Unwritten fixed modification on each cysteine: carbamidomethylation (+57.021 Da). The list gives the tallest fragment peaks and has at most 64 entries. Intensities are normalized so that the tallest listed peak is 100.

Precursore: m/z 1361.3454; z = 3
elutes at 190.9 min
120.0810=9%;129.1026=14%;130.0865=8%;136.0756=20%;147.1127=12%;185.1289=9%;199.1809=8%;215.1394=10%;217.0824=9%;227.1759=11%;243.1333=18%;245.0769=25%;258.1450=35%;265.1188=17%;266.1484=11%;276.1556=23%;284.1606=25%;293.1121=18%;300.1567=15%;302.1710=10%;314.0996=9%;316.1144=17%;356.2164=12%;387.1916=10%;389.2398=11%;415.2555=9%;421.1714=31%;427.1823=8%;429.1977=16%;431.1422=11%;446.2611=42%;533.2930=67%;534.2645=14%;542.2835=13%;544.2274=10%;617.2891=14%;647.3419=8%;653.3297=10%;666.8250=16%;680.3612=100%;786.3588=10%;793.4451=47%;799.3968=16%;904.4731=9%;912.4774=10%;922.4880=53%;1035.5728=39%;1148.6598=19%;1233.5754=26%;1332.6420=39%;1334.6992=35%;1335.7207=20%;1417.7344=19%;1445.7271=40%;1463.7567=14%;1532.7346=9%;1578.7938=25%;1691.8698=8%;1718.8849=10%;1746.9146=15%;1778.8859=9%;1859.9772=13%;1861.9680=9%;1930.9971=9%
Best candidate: YEQIDAIRDEVISTLLAEDESLDEGEIIEIFSGLEK [high]
Mods: none | Molecular formula: C179H285N41O67 | Theoretical neutral mass: 4081.0154 Da | Error: -0.3 ppm | Matched intensity: 81% | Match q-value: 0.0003 | From protein: Polyribonucleotide nucleotidyltransferase (pnp, B4F2C3) | Protein positions: 267-302
Fragment ions:
147.1127 y1
276.1556 y2
389.2398 y3
446.2611 y4
533.2930 y5
680.3612 y6
793.4451 y7
922.4880 y8
1035.5728 y9
1148.6598 y10
1463.7567 y13
1578.7938 y14
1691.8698 y15
293.1121 b2
421.1714 b3
1233.5754 b10
617.2891 b10²⁺
1332.6420 b11
666.8250 b11²⁺
1445.7271 b12
1859.9772 b16
1930.9971 b17
129.1026 y1-H2O
130.0865 y1-NH3
258.1450 y2-H2O
904.4731 y8-H2O
265.1188 a2
1417.7344 a12
185.1289 int(AI)
199.1809 int(LL-CO)
215.1394 int(TL)
217.0824 int(ES)
227.1759 int(LL)
243.1333 int(EI)
245.0769 int(DE)
284.1606 int(IST-H2O)
300.1567 int(IDA)
302.1710 int(IST)
316.1144 int(AED)
356.2164 int(EII)
415.2555 int(ISTL)
429.1977 int(LAED)
431.1422 int(DEGE)
120.0810 imm(F)
136.0756 imm(Y)

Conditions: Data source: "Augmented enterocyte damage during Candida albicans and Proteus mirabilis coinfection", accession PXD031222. The study covers Candida albicans and Proteus mirabilis HI4320. The sample: strain: HI4320; medium: KBM cell culture medium; treatment: none (unconditioned medium); time: 5 h. Digestion enzyme: trypsin. Data were collected on Q Exactive HF.